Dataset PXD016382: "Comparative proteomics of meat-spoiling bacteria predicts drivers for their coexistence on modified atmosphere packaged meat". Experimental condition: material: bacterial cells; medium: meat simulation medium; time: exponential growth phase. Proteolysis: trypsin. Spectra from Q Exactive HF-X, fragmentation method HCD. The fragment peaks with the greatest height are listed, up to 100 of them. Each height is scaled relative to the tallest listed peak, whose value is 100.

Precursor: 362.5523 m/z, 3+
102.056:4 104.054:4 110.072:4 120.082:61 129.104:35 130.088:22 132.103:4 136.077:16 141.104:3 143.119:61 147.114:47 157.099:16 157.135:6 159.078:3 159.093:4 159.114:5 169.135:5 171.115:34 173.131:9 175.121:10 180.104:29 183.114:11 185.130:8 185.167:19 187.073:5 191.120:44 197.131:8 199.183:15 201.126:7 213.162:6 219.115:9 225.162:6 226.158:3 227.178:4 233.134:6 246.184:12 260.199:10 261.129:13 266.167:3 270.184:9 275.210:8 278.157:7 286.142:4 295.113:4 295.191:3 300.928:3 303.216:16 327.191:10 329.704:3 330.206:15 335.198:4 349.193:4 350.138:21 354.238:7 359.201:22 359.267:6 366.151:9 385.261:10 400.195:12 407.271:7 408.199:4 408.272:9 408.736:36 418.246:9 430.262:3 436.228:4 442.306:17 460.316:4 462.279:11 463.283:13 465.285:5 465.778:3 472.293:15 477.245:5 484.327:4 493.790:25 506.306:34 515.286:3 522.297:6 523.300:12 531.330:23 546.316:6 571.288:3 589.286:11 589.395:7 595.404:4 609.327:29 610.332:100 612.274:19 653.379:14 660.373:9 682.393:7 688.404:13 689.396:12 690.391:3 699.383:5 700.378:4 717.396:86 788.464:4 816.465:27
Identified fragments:
147.11  y1
303.22  y2
418.25  y3
531.33  y4
266.17  y4^2+
660.37  y5
717.40  y6
359.20  y6^2+
816.47  y7
408.74  y7^2+
493.79  y9^2+
157.10  b2
270.18  b3
130.09  y1-17
699.38  y6-18
129.10  a2
286.14  internal-VGE
102.06  imm E
Match: VGLVGELDRK
Estimated confidence: secure
Mods: none; Elemental formula: C47H84N14O15; Share of listed intensity explained: 29%; Bonds covered: 9 of 9